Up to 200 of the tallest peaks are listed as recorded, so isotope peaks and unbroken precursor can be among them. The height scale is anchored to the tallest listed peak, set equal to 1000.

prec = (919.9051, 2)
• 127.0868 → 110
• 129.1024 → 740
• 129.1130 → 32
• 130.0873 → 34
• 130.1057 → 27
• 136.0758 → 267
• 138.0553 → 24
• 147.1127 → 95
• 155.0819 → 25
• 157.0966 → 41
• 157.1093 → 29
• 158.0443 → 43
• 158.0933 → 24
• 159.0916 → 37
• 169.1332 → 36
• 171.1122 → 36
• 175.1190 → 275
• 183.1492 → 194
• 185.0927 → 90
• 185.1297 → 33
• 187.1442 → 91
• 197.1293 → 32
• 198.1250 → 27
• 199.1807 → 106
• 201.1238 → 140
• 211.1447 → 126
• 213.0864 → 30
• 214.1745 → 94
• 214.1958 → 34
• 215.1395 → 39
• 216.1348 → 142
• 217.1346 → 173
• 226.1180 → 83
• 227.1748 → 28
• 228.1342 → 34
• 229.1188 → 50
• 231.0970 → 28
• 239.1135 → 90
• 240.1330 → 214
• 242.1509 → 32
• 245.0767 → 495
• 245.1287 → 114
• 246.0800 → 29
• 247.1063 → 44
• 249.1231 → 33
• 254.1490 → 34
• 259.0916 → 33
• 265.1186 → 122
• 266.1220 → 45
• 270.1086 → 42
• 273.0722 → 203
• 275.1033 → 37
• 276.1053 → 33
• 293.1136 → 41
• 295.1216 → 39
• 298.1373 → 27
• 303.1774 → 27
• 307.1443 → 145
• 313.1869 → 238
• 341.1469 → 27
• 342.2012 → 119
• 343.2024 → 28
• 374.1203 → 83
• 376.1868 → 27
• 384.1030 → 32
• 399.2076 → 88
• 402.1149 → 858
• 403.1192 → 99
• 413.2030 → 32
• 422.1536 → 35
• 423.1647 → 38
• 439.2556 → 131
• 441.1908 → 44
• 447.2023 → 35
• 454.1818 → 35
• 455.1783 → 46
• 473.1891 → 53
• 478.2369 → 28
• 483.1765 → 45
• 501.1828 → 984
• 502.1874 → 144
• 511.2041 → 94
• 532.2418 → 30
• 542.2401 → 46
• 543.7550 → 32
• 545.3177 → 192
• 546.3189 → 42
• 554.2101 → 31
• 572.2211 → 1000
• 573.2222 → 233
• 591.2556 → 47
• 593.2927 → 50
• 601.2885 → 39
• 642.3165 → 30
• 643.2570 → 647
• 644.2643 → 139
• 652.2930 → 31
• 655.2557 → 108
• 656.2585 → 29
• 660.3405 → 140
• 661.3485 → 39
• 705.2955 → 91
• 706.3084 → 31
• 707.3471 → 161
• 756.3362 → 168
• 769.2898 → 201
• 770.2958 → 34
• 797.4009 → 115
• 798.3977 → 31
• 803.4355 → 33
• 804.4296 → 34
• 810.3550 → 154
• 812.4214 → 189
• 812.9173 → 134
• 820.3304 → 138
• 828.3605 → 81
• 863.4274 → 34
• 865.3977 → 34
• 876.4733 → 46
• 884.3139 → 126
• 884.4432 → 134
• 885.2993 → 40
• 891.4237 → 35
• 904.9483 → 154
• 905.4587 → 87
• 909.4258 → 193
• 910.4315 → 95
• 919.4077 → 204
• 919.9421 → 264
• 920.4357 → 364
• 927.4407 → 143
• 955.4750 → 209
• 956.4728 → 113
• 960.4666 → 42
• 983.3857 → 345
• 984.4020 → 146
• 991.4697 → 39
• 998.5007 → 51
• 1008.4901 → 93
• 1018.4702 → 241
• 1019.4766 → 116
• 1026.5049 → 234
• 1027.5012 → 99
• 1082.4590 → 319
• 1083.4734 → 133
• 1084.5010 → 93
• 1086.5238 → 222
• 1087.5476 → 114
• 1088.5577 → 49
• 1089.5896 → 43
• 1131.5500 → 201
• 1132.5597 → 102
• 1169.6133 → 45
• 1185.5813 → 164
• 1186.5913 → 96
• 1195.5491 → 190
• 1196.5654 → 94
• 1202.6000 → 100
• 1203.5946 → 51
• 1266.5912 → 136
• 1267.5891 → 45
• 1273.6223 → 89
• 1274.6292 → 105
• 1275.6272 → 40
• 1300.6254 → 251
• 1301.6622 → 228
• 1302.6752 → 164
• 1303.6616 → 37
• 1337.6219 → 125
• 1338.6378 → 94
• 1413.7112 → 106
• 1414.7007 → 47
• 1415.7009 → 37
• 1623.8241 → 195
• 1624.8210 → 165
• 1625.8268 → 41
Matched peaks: y1-H2O = 129.1024; y9 = 983.3857; y10 = 1082.4590; y10-CH4SO = 1018.4702; b10 = 955.4750; y7 = 769.2898; y11-CH4SO = 1131.5500; y11 = 1195.5491; y2 = 307.1443; y8-CH4SO = 820.3304; y12 = 1266.5912; y8 = 884.3139; y13 = 1337.6219; y10-CH4SO M+1 = 1019.4766; b10 M+1 = 956.4728; y6 = 655.2557; y13-CH4SO M+1 = 1274.6292; y11-CH4SO M+1 = 1132.5597; y1 = 147.1127; y4 = 511.2041; y7-CH4SO = 705.2955; y13-CH4SO = 1273.6223; y6-CH4SO = 591.2556; y12 M+1 = 1267.5891; y13-CH4SO M+2 = 1275.6272; y4-CH4SO = 447.2023; y3 = 454.1818; y1-NH3 = 130.0873; y7 M+1 = 770.2958; y6 M+1 = 656.2585; y1-H2O M+1 = 130.1057
Peptide: DDGDVAALVVDNGSGM(ox)C(cam)K
Posterior probability: 90%
Mods: oxidation on M16 and carbamidomethylation on C17 | Calculated mass: 1837.7822 Da | Precursor error: +7.3 ppm | Species: Dreissena polymorpha | Precursor neutral mass: 1837.796 Da

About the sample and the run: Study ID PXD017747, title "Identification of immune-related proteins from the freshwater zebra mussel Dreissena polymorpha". Sample origin: Dreissena polymorpha. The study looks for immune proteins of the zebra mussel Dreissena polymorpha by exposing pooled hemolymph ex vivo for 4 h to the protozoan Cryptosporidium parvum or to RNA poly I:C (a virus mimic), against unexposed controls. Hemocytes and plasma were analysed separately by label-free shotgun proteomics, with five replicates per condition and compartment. Digestion enzyme: trypsin. Instrument = Q Exactive HF.